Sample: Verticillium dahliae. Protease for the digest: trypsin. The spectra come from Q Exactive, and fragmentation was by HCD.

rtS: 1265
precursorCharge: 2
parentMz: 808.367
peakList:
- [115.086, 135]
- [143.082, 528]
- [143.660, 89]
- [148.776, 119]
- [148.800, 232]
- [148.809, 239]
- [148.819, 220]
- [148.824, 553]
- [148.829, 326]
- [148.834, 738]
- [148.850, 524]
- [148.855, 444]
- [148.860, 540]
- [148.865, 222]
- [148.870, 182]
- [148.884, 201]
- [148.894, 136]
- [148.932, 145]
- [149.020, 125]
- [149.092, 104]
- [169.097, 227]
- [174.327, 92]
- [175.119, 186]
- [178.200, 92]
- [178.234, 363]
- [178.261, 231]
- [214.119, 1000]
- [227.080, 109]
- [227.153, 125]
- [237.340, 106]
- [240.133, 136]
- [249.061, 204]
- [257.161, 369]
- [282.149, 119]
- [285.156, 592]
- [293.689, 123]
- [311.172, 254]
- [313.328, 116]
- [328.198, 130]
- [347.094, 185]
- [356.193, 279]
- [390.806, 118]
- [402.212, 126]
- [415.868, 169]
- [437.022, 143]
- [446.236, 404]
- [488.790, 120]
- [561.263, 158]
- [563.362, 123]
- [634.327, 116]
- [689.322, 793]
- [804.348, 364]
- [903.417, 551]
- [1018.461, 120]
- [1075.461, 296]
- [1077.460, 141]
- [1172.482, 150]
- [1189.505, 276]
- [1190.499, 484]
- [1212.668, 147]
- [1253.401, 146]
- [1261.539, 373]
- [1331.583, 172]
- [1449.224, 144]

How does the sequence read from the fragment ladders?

Given a precursor m/z of 808.367 and a charge of 2+, the neutral mass equals 1614.719 Da.

y ladder, starting at 19.018 for water plus a proton, read from the C-terminus:
y1 175.119: +156.101 = R
y? 446.236: +271.117 = possibly D + R
y? 561.263: +115.027 = D
y? 689.322: +128.059 = possibly Q, or A + G
y? 804.348: +115.026 = a mass that would fit D
y? 903.417: +99.069 = V
y? 1075.461: +172.044 = possibly D + G
y? 1189.505: +114.044 = N
y? 1331.583: +142.078 = a mass that would fit A + A
Whole peptide (MH+) minus the last y ion: 284.14 = possibly F + H, or Q + R

The b ions, taken from the N-terminus, build up from a proton (1.007):
b2 143.082: +142.075 = a mass that would fit A + A
b3 214.119: +71.037 = A
b4 285.156: +71.037 = A
b5 356.193: +71.037 = A

Across the two ladders, b 356.193 to the complement of y 1189.505: 71.04 = A

What the steps support is <gap 142.075>AAAAN<gap 172.044>V<gap 115.026><gap 128.059>D<gap 271.117>R; they leave the rest open.

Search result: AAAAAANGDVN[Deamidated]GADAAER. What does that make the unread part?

- AA: calculated 142.074, observed 142.075
- GD: calculated 172.048, observed 172.044
- N[Deamidated]: calculated 115.027, observed 115.026
- GA: calculated 128.059, observed 128.059
- AAE: calculated 271.117, observed 271.117
Whole peptide: calculated 1614.723 Da, measured 1614.719.

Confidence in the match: firm, 99%
What each peak is:
y1: 175.12
y4: 446.24
y5: 561.26
y7: 689.32
y8: 804.35
y9: 903.42
y11: 1075.46
y12: 1189.51
y14: 1331.58
b2: 143.08
b3: 214.12
b4: 285.16
b5: 356.19
y12-NH3: 1172.48
a2: 115.09
a4: 257.16
a5: 328.20